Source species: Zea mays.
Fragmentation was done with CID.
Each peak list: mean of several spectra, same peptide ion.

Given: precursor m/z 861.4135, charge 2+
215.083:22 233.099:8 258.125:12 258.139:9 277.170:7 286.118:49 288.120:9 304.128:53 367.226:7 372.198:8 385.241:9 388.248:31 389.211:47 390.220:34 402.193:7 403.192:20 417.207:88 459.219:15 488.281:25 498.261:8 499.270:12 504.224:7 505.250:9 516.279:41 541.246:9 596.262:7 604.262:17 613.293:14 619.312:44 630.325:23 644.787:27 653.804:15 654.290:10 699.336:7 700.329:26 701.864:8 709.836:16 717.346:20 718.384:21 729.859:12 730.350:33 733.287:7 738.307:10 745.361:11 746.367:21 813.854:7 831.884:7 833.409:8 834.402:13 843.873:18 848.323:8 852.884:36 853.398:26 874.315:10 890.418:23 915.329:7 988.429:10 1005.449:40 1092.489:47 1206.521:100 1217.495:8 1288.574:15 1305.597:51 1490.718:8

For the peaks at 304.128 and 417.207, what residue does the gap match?
The gap equals 113.079 and corresponds to leucine or isoleucine (L/I), which has a residue mass of 113.084.

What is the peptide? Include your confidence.
MTAIVNSN(+0.98)GDVC(+57.02)AIQK, high

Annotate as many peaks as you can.
215.083 b2-H2O+
233.099 b2+
258.139 y2-NH3+
286.118 b3-H2O+
304.128 b3+
385.241 int(TAIV)
388.248 y3+
389.211 a4+
417.207 b4+
488.281 a5+
498.261 b5-H2O+
516.279 b5+
613.293 b6-NH3+
619.312 y5+
630.325 b6+
644.787 y12-NH3++
699.336 b7-H2O+
700.329 b7-NH3+
709.836 y13++
717.346 b7+
718.384 y6+
745.361 y14++
833.409 y7+
852.884 parent-NH3++
853.398 parent-NH3++ isotope
890.418 y8+
988.429 y9-NH3+
1005.449 y9+
1092.489 y10+
1206.521 y11+
1288.574 y12-NH3+
1305.597 y12+

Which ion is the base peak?
That peak, m/z 1206.521, is y11+: the last 11 residues (NSNGDVCAIQK), charge 1+.